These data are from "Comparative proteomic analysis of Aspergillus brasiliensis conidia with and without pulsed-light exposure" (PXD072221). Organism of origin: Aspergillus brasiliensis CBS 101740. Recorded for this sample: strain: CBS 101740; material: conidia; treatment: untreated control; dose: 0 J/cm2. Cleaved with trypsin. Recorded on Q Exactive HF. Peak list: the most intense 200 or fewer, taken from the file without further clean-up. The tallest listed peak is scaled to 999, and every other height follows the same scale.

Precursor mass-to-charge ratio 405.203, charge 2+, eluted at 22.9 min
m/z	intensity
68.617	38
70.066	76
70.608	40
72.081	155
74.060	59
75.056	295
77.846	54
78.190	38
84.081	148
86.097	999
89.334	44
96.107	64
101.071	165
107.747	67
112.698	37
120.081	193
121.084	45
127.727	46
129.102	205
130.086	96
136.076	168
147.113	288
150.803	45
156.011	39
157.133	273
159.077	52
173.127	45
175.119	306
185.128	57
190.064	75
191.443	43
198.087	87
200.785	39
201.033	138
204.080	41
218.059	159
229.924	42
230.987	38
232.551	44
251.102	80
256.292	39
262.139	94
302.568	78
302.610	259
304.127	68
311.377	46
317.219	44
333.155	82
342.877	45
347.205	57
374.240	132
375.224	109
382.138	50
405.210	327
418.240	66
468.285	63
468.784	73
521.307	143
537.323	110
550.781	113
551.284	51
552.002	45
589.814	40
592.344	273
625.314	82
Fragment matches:
86.10: immonium L/I
147.11: y1
592.34: y6
129.10: y1-H2O
120.08: immonium F
218.06: b2
84.08: immonium K-NH3
521.31: y5
374.24: y4
130.09: y1-NH3
333.16: internal AFGG
190.06: a2
121.08: immonium F isotope
317.22: y3
Interpretation: GC[+57.0215]AFGGIK
ID confidence: confident
Runners-up: none found
PTMs: carbamidomethylation on C2 | Elemental formula: C35H56N10O10S | From protein: S-(hydroxymethyl)glutathione dehydrogenase (ASPBRDRAFT_33715, A0A1L9U8G9) | Organism: Aspergillus brasiliensis | Precursor neutral mass: 808.391 Da